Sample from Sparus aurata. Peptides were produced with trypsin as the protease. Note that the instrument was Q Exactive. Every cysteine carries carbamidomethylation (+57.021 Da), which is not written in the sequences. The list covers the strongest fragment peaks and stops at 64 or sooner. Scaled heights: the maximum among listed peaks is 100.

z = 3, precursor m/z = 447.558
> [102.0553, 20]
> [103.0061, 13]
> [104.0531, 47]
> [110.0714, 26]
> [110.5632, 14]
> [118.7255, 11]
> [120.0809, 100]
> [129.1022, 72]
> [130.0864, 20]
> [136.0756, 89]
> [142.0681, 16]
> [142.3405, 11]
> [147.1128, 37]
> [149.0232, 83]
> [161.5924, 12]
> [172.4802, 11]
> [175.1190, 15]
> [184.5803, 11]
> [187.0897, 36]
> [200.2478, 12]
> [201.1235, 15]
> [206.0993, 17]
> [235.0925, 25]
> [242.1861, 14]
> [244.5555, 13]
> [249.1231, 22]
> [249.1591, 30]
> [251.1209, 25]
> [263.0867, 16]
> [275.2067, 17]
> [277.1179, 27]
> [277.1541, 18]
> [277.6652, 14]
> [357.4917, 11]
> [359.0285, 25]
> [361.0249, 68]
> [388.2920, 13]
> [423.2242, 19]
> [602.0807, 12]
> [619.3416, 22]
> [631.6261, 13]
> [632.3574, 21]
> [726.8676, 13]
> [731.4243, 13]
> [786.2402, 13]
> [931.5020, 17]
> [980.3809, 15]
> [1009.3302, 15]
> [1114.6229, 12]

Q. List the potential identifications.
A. MMFEAVEDIKK
Estimated probability: 0.99
Runners-up: -

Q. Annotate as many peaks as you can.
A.
102.0553,imm(E)
104.0531,imm(M)
120.0809,imm(F)
129.1022,y1-H2O
130.0864,y1-NH3
147.1128,y1
235.0925,a2
263.0867,b2
275.2067,y2
388.2920,y3
632.3574,y5
731.4243,y6
931.5020,y8

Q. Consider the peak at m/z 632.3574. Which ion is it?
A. The signal at m/z 632.3574 corresponds to y5, namely the last 5 residues (EDIKK), charge 1+.

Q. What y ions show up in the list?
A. y1, y2, y3, y5, y6 and y8.

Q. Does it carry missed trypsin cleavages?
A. It contains 1, located after K10.